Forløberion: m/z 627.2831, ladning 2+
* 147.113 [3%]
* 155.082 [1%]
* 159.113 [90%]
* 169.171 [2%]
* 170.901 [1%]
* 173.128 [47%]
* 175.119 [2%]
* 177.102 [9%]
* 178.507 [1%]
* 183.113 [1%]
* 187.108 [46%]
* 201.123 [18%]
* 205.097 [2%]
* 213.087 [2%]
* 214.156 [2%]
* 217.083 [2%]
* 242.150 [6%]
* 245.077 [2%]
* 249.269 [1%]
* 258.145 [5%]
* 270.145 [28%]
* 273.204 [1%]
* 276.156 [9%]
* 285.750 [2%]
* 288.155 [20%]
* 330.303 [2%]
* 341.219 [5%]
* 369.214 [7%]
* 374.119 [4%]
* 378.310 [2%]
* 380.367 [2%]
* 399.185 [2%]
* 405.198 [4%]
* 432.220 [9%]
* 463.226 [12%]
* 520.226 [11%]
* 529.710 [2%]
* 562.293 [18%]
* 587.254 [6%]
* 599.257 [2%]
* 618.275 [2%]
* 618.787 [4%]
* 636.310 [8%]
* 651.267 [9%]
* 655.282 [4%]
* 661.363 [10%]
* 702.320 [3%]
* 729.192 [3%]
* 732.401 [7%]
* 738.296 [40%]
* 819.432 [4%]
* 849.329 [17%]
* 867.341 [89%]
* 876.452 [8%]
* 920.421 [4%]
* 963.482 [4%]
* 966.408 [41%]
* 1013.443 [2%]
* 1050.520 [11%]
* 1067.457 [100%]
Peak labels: none made
Candidate: unknown

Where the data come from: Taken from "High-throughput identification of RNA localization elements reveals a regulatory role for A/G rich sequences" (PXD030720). Taxonomy: Mus musculus. Recorded for this sample: material: RNA pull-down eluate from differentiated neuronal cell lysate; extract: desthiobiotinylated RNA affinity purification. The peptides result from digestion with trypsin. The experiment used Q Exactive HF as its mass spectrometer. Where isotope peaks gave a fragment's charge, it was converted to its singly charged m/z.